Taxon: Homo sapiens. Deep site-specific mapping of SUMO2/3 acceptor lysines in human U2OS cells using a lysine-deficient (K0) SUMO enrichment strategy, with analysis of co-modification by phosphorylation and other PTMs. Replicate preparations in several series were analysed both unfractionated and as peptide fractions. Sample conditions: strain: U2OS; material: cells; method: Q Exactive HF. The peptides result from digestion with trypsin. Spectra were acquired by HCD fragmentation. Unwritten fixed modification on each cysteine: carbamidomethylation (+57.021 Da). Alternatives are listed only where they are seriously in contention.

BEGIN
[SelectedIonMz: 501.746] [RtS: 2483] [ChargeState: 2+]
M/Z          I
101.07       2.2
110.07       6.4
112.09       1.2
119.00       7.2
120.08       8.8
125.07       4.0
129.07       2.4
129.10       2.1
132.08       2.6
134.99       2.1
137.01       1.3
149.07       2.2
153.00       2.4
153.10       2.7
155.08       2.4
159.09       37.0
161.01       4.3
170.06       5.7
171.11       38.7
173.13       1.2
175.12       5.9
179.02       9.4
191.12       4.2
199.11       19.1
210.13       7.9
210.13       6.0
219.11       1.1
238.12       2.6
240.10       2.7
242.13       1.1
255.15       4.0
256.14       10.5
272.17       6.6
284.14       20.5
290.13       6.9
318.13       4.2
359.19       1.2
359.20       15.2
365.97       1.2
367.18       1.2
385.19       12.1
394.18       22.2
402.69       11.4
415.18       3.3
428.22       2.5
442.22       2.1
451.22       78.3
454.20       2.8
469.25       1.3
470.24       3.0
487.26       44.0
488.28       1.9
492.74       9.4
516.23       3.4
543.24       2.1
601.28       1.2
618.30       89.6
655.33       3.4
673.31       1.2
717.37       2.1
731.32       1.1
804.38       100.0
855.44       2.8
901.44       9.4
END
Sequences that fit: {"TPWMQSPR": 0.99}
Mods: none
Chemical formula: C44H67N13O12S
Calculated monoisotopic mass: 1001.4753 Da
Protein's organism: Homo sapiens
Assignments: y_6 (804.38) | y_5 (618.30) | y_7++ (451.22) | y_4 (487.26) | a_2 (171.11) | imm(W) (159.09) | y_6-NH3++ (394.18) | PW internal (284.14) | b_2 (199.11) | y_3 (359.20) | b_3 (385.19) | y_6++ (402.69) | PW-CO internal (256.14) | parent-H2O++ (492.74) | y_7 (901.44) | WM-CO internal (290.13) | y_2 (272.17) | y_1 (175.12) | WM internal (318.13) | y_2-NH3 (255.15) | b_4 (516.23) | PWM internal (415.18) | y_4-NH3 (470.24) | imm(Q) (101.07) | y_7-H2O++ (442.22) | PWMQ internal (543.24) | y_4-H2O (469.25) | b_3-H2O (367.18) | y_5-NH3 (601.28) | imm(R-NH3) (112.09) | b_6 (731.32)